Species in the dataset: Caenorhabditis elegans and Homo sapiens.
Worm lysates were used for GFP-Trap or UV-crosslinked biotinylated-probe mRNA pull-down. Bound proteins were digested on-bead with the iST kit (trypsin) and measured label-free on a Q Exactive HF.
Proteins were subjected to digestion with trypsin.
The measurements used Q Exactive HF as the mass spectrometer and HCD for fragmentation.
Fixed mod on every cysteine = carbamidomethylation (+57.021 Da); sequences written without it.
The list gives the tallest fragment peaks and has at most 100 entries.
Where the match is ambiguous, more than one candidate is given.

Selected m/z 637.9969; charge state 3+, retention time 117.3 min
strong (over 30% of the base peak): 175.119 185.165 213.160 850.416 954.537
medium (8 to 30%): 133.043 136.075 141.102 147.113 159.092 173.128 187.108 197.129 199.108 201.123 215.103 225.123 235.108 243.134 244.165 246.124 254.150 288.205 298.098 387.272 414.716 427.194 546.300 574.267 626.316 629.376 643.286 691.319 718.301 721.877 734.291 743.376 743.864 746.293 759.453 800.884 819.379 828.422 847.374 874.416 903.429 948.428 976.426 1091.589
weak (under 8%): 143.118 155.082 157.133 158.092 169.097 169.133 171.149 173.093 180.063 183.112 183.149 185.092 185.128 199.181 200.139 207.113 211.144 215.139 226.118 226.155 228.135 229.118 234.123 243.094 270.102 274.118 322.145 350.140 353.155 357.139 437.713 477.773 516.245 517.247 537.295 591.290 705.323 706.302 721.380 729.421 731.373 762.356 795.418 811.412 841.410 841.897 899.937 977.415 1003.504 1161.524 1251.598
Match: IVVDSFCHPQNLDVIR (99%)
Mods: only the fixed ones | Chemical formula: C84H134N24O25S | Monoisotopic mass: 1910.9673 Da | Precursor mass error: +0.8 ppm | Matched intensity: 38% | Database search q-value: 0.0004 | Protein: Glycine cleavage system P protein (gldc-1, Q21962) | Location: 186-201 | Taxon: Caenorhabditis elegans | Neutral mass: 1910.969 Da | Order not shown by the fragments: S5-F6, P9-Q10, N11-D13
Peak assignments:
ion	m/z
y1	175.119
y2	288.205
y3	387.272
y6	729.421
y8	954.537
y8^2	477.773
y9	1091.589
y9^2	546.300
y10^2	626.316
y12^2	743.376
y13^2	800.884
y14^2	850.416
y15^2	899.937
b2	213.160
y1-NH3	158.092
y9-H2O^2	537.295
y14-H2O^2	841.410
y14-NH3^2	841.897
a2	185.165
immonium C(cam)	133.043